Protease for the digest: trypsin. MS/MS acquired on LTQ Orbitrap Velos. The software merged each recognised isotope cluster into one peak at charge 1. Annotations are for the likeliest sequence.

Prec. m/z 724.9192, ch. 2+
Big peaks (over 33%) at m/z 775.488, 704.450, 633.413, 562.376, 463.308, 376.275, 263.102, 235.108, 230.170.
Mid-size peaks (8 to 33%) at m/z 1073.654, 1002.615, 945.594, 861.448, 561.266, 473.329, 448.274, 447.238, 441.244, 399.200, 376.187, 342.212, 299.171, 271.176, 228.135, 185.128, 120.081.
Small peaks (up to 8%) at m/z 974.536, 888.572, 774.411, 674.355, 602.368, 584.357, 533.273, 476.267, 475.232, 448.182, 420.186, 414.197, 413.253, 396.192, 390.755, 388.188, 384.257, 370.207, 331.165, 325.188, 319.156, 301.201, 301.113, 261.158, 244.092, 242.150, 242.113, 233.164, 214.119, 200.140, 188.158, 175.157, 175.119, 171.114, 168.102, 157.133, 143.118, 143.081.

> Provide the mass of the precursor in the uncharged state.
Neutral mass: 1447.824 Da; formula: (m/z − 1.00728) × 2.

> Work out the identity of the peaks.
263.102: b2
235.108: a2
463.308: y2
775.488: y6
633.413: y4
704.450: y5
230.170: intact tag
562.376: y3
376.275: y1
376.187: b3
1002.615: y9
120.081: immonium F
299.171: int LAGG
561.266: b6
1073.654: y10
945.594: y8
185.128: int LA
228.135: int GGI
533.273: a6
233.164: int FL-28
143.118: int GI-28
888.572: y7
261.158: int FL
157.133: int LA-28
214.119: int AAA
242.150: int LAG
143.081: int AA
674.355: b7
171.114: int GI

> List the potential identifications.
- DFLAGGIAAAVSK(+229.16)	99%

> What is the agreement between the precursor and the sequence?
The error is +0.1 ppm relative to the theoretical m/z of 724.9192.

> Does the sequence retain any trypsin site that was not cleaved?
It has none.

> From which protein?
ADP/ATP translocase 1 (Slc25a4, P48962), residues 11 to 23.

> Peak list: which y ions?
y1, y2, y3, y4, y5, y6, y7, y8, y9 and y10.